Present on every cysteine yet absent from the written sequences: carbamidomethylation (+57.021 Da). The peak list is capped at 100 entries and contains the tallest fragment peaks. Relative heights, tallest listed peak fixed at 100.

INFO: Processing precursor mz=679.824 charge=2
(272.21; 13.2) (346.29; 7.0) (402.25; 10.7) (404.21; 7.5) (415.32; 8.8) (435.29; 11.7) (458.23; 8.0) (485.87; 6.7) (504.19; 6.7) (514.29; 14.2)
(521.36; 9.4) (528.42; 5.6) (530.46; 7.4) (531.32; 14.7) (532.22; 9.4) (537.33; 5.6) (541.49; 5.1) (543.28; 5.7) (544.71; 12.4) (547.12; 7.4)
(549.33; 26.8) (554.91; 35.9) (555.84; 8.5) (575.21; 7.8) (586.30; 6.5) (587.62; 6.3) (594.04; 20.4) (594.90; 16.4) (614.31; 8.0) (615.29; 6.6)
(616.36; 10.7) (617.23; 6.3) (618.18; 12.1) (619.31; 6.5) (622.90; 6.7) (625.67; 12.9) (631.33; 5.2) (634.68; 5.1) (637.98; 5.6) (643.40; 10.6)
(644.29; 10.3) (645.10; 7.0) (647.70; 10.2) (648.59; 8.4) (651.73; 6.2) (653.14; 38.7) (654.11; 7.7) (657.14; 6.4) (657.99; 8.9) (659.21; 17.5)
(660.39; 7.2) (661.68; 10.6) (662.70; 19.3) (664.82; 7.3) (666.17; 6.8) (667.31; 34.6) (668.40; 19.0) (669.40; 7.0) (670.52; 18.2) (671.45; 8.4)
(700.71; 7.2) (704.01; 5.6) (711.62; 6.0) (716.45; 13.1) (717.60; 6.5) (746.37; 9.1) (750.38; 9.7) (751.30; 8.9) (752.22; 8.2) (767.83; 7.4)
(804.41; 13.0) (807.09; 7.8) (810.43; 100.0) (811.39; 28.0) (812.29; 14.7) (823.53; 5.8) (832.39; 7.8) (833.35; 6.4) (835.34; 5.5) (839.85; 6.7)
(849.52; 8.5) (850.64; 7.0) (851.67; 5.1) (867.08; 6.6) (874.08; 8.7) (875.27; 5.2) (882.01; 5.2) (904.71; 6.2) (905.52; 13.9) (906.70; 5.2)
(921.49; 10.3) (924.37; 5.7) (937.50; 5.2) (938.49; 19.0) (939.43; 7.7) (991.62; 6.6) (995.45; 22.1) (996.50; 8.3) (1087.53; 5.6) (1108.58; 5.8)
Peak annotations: 810.43 is y_6, 554.91 is y_9^2, 811.39 is y_6+i, 549.33 is b_5, 995.45 is y_8, 938.49 is y_7, 531.32 is b_5-H2O, 272.21 is y_2, 435.29 is y_3, 921.49 is y_7-NH3, 521.36 is a_5, 996.50 is y_8+i, 939.43 is y_7+i, 346.29 is b_3-H2O, 1108.58 is y_9, 924.37 is b_8, 1087.53 is b_9
Top hit: YSLGQPM[Oxidation]MYPR - possible / YSLGQPMM[Oxidation]YPR - possible

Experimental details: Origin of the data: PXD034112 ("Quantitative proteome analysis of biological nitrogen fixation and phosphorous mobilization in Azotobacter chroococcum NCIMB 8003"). Experimental condition: organism: Azotobacter chroococcum; strain: NCIMB 8003; material: cells. Protein digestion was performed with trypsin. Acquired on Orbitrap Fusion with CID. Fragment tolerance: 0.5 m/z.